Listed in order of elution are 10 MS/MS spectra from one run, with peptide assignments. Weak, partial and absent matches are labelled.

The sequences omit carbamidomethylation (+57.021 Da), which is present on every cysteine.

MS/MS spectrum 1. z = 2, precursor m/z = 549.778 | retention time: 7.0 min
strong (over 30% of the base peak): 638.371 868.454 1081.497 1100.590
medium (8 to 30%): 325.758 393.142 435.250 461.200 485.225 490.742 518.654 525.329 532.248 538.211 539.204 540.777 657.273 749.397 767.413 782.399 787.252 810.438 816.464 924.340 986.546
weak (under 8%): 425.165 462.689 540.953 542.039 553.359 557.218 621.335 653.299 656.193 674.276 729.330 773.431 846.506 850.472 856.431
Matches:
1. ETTENVIHR (good, 90%)
Peaks accounted for: [(638.371, "y5"), (767.413, "y6"), (868.454, "y7"), (621.335, "y5-NH3"), (749.397, "y6-H2O"), (557.218, "b5-H2O"), (657.273, "b6-NH3"), (540.777, "precursor-H2O^2+")]

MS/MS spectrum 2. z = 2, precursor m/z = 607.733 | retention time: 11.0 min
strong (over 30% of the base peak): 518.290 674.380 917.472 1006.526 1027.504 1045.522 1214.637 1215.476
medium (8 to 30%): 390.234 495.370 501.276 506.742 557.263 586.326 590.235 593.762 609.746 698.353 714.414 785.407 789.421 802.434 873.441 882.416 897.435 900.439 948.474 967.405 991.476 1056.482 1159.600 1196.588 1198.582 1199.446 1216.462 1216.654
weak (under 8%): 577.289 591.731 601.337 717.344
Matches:
1. CSGFEATDDGR (tentative, 60%)
Peaks accounted for: [(967.405, "y9")]
Probable co-eluting peptide: GIQDQGVQATAK (2+, m/z 608.31): y4 390.234, y5 518.290, y7 674.380, y9 917.472, y10 1045.522

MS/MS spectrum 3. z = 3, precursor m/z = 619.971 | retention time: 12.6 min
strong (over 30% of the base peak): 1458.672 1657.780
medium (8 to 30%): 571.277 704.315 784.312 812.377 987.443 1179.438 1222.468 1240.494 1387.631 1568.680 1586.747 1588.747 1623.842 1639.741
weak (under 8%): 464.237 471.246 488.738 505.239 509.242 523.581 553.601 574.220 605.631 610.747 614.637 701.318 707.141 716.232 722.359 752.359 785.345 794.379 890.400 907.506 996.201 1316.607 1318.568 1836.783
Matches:
1. TVAQAANSKPWEAGGGEGK (good, 90%)
Peaks accounted for: [(704.315, "y8"), (890.400, "y9"), (987.443, "y10"), (1316.607, "y13"), (1387.631, "y14"), (1458.672, "y15"), (1586.747, "y16"), (1657.780, "y17"), (471.246, "b5"), (1639.741, "y17-H2O")]

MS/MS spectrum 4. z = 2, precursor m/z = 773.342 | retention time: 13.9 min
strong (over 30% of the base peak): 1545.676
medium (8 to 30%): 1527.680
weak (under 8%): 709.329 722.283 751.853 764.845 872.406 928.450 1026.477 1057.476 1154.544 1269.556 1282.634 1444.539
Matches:
1. EFDPEGTTVHEER (good, 90%)
Peaks accounted for: [(928.450, "y8"), (1057.476, "y9"), (1154.544, "y10"), (1269.556, "y11"), (764.845, "precursor-NH3^2+"), (1545.676, "precursor")]

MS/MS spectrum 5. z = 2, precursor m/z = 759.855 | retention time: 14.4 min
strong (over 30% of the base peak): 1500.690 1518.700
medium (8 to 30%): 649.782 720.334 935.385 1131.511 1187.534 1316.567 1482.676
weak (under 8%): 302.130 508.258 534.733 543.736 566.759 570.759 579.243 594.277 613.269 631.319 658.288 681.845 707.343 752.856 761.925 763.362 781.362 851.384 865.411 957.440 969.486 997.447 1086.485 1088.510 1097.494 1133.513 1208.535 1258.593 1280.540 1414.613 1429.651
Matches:
1. MQKPVPMDQMADK (tentative, 60%)
Peaks accounted for: [(935.385, "y8"), (1131.511, "y10")]

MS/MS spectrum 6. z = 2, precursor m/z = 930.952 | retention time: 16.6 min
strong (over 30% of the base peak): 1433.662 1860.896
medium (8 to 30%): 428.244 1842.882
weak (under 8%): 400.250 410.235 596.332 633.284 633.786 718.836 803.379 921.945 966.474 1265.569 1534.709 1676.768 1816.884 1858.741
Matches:
1. ALAATPAPTGDGGYNAQGTK (good, 90%)
Peaks accounted for: [(1265.569, "y13"), (633.284, "y13^2+"), (1433.662, "y15"), (1534.709, "y16"), (803.379, "y17^2+"), (1676.768, "y18"), (428.244, "b5"), (596.332, "b7"), (966.474, "b11"), (410.235, "b5-H2O"), (400.250, "a5"), (921.945, "precursor-H2O^2+"), (1860.896, "precursor")]

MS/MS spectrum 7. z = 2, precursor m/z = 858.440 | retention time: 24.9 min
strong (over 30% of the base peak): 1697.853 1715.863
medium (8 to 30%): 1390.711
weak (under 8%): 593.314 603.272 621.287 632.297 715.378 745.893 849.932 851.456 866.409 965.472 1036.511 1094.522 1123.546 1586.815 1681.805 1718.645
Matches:
1. EPVPGISAVPHDDNLR (good, 90%)
Peaks accounted for: [(632.297, "y5"), (866.409, "y7"), (965.472, "y8"), (1036.511, "y9"), (1123.546, "y10"), (1390.711, "y13"), (1586.815, "y15"), (849.932, "precursor-NH3^2+"), (1715.863, "precursor")]

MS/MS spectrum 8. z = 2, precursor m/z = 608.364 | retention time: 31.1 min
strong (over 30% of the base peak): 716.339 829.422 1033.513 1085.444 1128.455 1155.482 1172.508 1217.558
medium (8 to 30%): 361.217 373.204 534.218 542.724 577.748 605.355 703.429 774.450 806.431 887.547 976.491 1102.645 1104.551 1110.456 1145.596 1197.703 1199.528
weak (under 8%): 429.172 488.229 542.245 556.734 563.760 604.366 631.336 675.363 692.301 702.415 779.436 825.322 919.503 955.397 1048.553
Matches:
1. LGGTLAVLTGVSK (good, 90%)
Peaks accounted for: [(604.366, "y6"), (703.429, "y7"), (887.547, "y9"), (1102.645, "y12"), (373.204, "y4-NH3")]

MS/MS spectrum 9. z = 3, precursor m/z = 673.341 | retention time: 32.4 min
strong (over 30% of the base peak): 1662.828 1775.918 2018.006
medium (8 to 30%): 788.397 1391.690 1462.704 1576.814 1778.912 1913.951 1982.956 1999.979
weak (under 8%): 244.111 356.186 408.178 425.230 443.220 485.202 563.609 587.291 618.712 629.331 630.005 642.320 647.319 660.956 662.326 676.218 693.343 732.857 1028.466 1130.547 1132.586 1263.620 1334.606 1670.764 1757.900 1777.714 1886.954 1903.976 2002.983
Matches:
1. NQISLAEMITDRDEAALK (good, 90%)
Peaks accounted for: [(1391.690, "y12"), (1462.704, "y13"), (788.397, "y14^2+"), (1662.828, "y15"), (1775.918, "y16"), (1903.976, "y17"), (356.186, "b3"), (443.220, "b4"), (1757.900, "y16-H2O"), (1886.954, "y17-NH3"), (1670.764, "b15-NH3"), (2018.006, "precursor")]

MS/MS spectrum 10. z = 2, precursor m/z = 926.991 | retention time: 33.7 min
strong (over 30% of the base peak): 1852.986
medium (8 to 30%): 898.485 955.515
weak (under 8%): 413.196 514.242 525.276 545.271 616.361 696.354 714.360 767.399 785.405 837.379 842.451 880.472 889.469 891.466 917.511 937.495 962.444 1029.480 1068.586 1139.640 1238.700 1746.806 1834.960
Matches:
1. TPDVTTVALGPGQLGLDAK (good, 90%)
Peaks accounted for: [(616.361, "y6"), (1068.586, "y11"), (1139.640, "y12"), (1238.700, "y13"), (413.196, "b4"), (514.242, "b5"), (714.360, "b7"), (785.405, "b8"), (898.485, "b9"), (955.515, "b10"), (696.354, "b7-H2O"), (767.399, "b8-H2O"), (880.472, "b9-H2O"), (937.495, "b10-H2O"), (1852.986, "precursor")]

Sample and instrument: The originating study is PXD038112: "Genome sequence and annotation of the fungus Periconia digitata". Taxon: Periconia digitata. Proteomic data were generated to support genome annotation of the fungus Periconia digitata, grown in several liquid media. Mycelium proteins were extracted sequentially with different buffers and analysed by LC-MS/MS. Conditions of this sample: strain: Y3 (CNCM I-4278); material: mycelium. Enzyme: trypsin. The instrument was timsTOF Pro.